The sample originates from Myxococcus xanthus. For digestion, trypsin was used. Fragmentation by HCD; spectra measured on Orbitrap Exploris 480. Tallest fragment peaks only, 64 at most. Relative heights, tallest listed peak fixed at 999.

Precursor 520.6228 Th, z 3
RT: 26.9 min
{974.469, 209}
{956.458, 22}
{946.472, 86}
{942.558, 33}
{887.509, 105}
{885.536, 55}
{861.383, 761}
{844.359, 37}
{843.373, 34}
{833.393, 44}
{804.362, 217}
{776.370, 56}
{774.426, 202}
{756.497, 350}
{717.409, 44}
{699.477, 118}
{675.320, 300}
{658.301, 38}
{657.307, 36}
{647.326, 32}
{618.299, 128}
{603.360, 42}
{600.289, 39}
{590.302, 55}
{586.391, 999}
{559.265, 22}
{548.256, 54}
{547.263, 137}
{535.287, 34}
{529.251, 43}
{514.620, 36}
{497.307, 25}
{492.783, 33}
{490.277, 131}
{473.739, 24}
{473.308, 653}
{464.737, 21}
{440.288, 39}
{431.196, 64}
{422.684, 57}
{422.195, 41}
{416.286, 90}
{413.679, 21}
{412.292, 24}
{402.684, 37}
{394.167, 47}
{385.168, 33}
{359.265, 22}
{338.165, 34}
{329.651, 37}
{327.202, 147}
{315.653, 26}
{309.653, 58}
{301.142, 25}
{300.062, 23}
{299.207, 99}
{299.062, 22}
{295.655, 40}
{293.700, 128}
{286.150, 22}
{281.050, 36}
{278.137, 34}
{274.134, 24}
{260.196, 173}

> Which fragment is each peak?
y2 +LK (260.20), y3 +V (359.27), y4 +G (416.29), y5 +G (473.31), y6 +I (586.39), y6++ (293.70), y7 +I (699.48), y8 +G (756.50), y9 +E (885.54), y10 +G (942.56), b2 +ER (286.15), b4 +FN (547.26), b4++ (274.13), b5 +A (618.30), b5++ (309.65), b6 +G (675.32), b6++ (338.17), b7 +E (804.36), b7++ (402.68), b8 +G (861.38), b8++ (431.20), b9 +I (974.47), b4-H2O (529.25), b5-H2O (600.29), b5-NH3++ (301.14), b6-H2O (657.31), b6-NH3++ (329.65), b7-NH3++ (394.17), b8-H2O (843.37), b8-NH3 (844.36), b8-H2O++ (422.20), b8-NH3++ (422.68), b9-H2O (956.46), a5 (590.30), a6 (647.33), a7 (776.37), a8 (833.39), a9 (946.47), p-H2O+++ (514.62), internal-IGGV (327.20)

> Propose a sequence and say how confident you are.
ERFNAGEGIIGGVLK
Est. probability: 99%
Probable second peptide in the scan: GPLGNLPAFR, charge 2, m/z 521.30; its peaks: y4 (490.28), y5 (603.36), y6 (717.41), y7 (774.43), y8 (887.51)